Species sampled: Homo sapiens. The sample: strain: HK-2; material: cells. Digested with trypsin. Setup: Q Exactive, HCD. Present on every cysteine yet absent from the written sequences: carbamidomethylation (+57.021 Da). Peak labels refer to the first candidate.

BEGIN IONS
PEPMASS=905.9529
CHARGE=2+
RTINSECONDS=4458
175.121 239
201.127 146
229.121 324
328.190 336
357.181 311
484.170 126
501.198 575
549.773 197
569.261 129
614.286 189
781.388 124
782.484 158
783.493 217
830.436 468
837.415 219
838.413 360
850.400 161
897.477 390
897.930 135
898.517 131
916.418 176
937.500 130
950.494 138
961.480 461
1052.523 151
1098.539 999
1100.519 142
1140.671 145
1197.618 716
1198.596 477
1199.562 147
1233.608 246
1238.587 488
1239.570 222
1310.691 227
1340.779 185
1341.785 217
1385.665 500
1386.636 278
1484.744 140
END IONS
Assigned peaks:
y10 1098.539
y11 1197.618
b5 501.198
y8 830.436
y9 961.480
y1 175.121
y12 1310.691
y10 2+ 549.773
b6 614.286
b5-NH3 484.170
Suggested sequence: DAENAIVHMGGQWLGGR
Confidence: 90%
Also possible: none
Precursor mass error: +18.3 ppm
Share of listed intensity explained: 38%
Bonds covered: 6 of 16
From protein: Nucleolysin TIAR (TIAL1, Q01085)
Protein's organism: Homo sapiens
Neutral mass: 1809.891 Da
Residues the ladder does not order: D1-A5, G10-G16